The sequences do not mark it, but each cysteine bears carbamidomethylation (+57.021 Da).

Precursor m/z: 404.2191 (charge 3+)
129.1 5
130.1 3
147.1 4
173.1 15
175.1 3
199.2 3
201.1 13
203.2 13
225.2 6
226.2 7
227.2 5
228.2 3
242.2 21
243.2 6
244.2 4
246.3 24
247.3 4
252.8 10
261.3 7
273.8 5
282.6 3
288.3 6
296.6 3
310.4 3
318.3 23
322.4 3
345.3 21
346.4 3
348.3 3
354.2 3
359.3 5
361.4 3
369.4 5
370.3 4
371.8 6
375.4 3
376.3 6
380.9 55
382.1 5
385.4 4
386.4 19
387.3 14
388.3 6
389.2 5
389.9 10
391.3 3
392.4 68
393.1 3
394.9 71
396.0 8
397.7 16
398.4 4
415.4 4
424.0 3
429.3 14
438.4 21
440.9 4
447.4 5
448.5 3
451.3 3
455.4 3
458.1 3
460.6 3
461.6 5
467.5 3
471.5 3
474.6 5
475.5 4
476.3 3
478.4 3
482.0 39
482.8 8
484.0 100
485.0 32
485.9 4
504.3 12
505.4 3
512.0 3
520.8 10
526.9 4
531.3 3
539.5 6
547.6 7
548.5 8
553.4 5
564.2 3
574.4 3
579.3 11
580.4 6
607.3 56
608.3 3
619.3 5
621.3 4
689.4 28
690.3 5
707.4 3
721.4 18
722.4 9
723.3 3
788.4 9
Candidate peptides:
- ELHVLDVSGNK	99%
Modified residues: none
Chemical formula: C52H87N15O18
Calculated mass: 1209.6354 Da
Precursor mass error: +0.1 ppm
Matched intensity: 22%
Cleavages seen: 5 of 10
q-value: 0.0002
Protein: Protein lap4 (CGI_10025025, K1QIL3)
Location: 360-370
Taxon: Magallana gigas
Observed mass: 1209.635 Da
Assigned peaks:
- b7-H2O++, 394.9
- b6-H2O+, 689.4
- y3+, 318.3
- b6-H2O++, 345.3
- b8-H2O++, 438.4
- y4++, 203.2
- y5+, 504.3
- y5++, 252.8
- b7-H2O+, 788.4
- b6-H2O+ isotope, 690.3
- y6+, 619.3
- y1+, 147.1
- y5+ isotope, 505.4
- b6+, 707.4

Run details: Organism: Magallana gigas. Conditions of this sample: material: gill mitochondria; extract: phosphoprotein-enriched mitochondrial proteins. Proteins were digested with trypsin. Low-resolution MS/MS; allow 0.5 m/z on fragment masses.